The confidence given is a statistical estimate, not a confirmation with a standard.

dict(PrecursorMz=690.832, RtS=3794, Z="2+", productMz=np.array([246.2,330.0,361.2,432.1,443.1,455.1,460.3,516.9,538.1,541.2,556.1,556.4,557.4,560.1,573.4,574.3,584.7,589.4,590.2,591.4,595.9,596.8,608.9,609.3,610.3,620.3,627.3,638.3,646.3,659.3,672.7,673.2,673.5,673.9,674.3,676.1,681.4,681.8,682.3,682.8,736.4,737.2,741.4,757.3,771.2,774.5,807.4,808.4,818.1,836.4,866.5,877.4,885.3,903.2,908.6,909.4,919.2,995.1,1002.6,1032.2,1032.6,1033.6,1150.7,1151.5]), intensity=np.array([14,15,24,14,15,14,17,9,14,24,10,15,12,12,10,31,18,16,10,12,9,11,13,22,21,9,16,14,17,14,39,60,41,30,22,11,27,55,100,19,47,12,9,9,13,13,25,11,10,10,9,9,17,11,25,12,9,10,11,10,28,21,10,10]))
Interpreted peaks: 246.2 -> y2 +VK, 361.2 -> y3 +D, 460.3 -> y4 +V, 589.4 -> y5 +E, 736.4 -> y6 +F, 807.4 -> y7 +A, 908.6 -> y8 +T, 1150.7 -> y11 +GAN, 574.3 -> b6, 627.3 -> b7-18, 1002.6 -> b10-18, 682.3 -> p-18^2, 808.4 -> y7 13C
Peptide candidates: {"ETGANTAFEVDVK": 0.99}
Monoisotopic mass: 1379.6569 Da
Bond coverage: 8 of 12
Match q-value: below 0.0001
Protein: Dehydrogenase/reductase SDR family member 7B (AB1Y20_005996, A0AB34J2N6)
Position in protein: 152-164
Taxon: Prymnesium parvum
Measured neutral mass: 1379.649 Da

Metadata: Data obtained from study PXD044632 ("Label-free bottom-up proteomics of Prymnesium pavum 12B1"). Origin (species): Prymnesium parvum. The sample: strain: 12B1; material: lyophilized cell pellet; extract: tryptic peptides (urea/SDS lysate). The sample was digested using trypsin. Data were collected with CID fragmentation on Orbitrap Fusion. Low-resolution MS/MS; allow 0.5 m/z on fragment masses.